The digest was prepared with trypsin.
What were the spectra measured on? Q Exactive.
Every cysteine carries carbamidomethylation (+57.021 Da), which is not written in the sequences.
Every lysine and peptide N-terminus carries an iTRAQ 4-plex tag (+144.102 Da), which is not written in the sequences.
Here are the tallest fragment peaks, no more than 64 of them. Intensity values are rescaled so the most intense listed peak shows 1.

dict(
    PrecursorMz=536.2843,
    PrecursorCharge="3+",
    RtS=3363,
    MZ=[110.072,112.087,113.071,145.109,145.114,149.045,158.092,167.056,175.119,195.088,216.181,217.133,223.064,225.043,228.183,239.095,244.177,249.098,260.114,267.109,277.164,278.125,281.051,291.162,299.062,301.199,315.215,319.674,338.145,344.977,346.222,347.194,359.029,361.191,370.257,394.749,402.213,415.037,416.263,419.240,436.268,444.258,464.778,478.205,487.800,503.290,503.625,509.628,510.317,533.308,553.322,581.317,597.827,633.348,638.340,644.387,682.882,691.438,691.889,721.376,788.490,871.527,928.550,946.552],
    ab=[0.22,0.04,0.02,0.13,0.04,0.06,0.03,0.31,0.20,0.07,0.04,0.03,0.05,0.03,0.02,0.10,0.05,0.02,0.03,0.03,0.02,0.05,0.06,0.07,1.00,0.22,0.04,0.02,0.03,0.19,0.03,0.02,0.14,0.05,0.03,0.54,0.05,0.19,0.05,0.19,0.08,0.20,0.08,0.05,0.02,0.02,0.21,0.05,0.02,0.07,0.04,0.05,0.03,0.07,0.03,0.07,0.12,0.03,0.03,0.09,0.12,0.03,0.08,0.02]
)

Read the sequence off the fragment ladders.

The uncharged mass of the precursor at m/z 536.2843 (3+) is 1605.831 Da.

Take water plus a proton (19.018) as the start and read the y series from the C-terminus:
y1 175.119: +156.101 = R
y3 419.240: +244.121 = tentatively F + P, or L/I + M, order unknown
y4 691.438: +272.198 = K(+144.10)
y5 788.490: +97.052 = P
What remains between the final y ion and the whole peptide (MH+)? 818.35 = a gap, left open

b ladder as read from the N-terminus, with a proton (1.007) as the base:
b1 244.177: +243.170 = V with the terminal +144.10
b2 315.215: +71.038 = A
b3 444.258: +129.043 = E
b4 581.317: +137.059 = H
b5 638.340: +57.023 = G

Joining the ladders at b 638.340 and y 788.490: 181.02 = T(+79.97)

Sequence with mass gaps: VAEHGT[Phospho]PK[244.121]R.

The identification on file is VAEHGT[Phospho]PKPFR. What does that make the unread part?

244.121 = PF (calculated 244.121)
Total: 1605.827 Da calculated, 1605.831 Da from the precursor.

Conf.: 0.99
Matched peaks:
- 175.119: y1
- 419.240: y3
- 691.438: y4
- 346.222: y4^2
- 788.490: y5
- 394.749: y5^2
- 244.177: b1
- 315.215: b2
- 444.258: b3
- 581.317: b4
- 291.162: b4^2
- 638.340: b5
- 319.674: b5^2
- 158.092: y1-NH3
- 402.213: y3-NH3
- 871.527: y6-H3PO4
- 436.268: y6-H3PO4^2
- 928.550: y7-H3PO4
- 464.778: y7-H3PO4^2
- 533.308: y8-H3PO4^2
- 597.827: y9-H3PO4^2
- 633.348: y10-H3PO4^2
- 721.376: b6-H3PO4
- 361.191: b6-H3PO4^2
- 216.181: a1
- 416.263: a3
- 553.322: a4
- 503.625: precursor-H3PO4^3
- 195.088: int(HG)
- 249.098: int(EH-H2O)
- 267.109: int(EH)
- 338.145: int(AEH)
- 370.257: int(PK)
- 110.072: imm H
- 112.087: imm R-NH3
- 145.109: cleaved tag